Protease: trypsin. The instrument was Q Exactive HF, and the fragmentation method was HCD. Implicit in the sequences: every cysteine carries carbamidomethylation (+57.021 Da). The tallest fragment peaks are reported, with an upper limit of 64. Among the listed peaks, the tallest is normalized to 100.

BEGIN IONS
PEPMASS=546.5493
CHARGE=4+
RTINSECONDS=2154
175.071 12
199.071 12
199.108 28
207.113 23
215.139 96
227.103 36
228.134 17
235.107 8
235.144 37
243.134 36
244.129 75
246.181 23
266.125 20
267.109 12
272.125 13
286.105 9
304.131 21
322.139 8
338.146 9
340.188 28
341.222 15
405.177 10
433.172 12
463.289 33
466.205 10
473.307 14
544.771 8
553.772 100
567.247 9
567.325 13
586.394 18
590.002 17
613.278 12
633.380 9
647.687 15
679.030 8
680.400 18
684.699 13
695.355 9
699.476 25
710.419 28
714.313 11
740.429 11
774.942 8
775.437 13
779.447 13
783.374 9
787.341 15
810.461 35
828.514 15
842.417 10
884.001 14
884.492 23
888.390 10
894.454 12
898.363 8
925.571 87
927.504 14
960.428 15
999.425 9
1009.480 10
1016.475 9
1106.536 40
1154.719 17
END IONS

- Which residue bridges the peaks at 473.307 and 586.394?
  It works out to 113.087, which fits leucine or isoleucine (L/I) (residue mass 113.084).

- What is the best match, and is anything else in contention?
  IESSFAEHQTKPEILNLVK - near certain

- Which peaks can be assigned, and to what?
  y2 at 246.181, y4 at 473.307, y5 at 586.394, y6 at 699.476, y7 at 828.514, y8 at 925.571, y8^2+ at 463.289, y10 at 1154.719, y12^2+ at 710.419, y13^2+ at 774.942, y14^2+ at 810.461, y15^2+ at 884.001, y16^2+ at 927.504, y17^3+ at 647.687, b2 at 243.134, y11-NH3^2+ at 633.380, a2 at 215.139, int. SSF-H2O at 304.131, int. SSF at 322.139, int. AEH at 338.146, int. PEI at 340.188, int. AEHQ at 466.205, int. PEILNL at 680.400, y13^2+ isotope at 775.437

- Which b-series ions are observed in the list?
  b2.

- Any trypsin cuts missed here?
  No, none.